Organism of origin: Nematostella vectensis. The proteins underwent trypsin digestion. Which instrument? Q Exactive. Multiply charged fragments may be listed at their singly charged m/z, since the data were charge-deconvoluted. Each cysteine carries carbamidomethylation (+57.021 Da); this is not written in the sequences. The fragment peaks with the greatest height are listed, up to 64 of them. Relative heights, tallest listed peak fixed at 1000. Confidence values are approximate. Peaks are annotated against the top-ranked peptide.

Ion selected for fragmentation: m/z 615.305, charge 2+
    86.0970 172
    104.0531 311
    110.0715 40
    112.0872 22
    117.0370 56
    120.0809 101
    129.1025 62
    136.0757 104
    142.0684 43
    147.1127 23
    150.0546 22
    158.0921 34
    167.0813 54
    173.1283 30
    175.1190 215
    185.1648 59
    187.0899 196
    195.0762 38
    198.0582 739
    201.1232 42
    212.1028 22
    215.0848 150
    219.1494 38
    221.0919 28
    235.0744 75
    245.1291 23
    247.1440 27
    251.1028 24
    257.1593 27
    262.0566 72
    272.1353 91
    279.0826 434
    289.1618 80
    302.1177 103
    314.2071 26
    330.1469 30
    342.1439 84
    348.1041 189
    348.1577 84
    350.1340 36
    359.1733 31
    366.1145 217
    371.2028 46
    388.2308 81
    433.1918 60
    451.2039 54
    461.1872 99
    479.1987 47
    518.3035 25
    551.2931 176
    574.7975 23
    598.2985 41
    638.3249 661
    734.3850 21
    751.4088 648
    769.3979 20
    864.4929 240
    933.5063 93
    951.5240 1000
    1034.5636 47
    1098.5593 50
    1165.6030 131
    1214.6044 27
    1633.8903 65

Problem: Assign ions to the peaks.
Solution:
175.12: y1
289.16: y2
388.23: y3
551.29: y4
638.32: y5
751.41: y6
864.49: y7
951.52: y8
1098.56: y9
279.08: b2
366.11: b3
479.20: b4
158.09: y1-NH3
272.14: y2-NH3
371.20: y3-NH3
734.39: y6-NH3
933.51: y8-H2O
1034.56: y9-CH4SO
215.08: b2-CH4SO
302.12: b3-CH4SO
348.10: b3-H2O
461.19: b4-H2O
451.20: a4
173.13: internal SL-CO
201.12: internal SL
235.07: internal M(+15.99)S
251.10: internal SY
314.21: internal SLL
330.15: internal M(+15.99)SL-H2O
348.16: internal M(+15.99)SL
86.10: L/I immonium
104.05: M immonium
112.09: R-NH3 immonium
136.08: Y immonium

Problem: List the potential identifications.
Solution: {"MM(+15.99)SLLSYVNR": "confident, 98%"}

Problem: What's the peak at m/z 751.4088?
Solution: m/z 751.4088 is y6: the last 6 residues (LSYVNR), charge 1+.

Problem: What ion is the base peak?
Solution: m/z 951.5240 is labelled y8, which refers to the last 8 residues (SLLSYVNR), charge 1+.

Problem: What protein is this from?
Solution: Uncharacterized protein (NEMVEDRAFT_v1g224212, A7T9L7), residues 134 to 143 (not unique: other genes encoding it, 1).

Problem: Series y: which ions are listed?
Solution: y1, y2, y3, y4, y5, y6, y7, y8 and y9.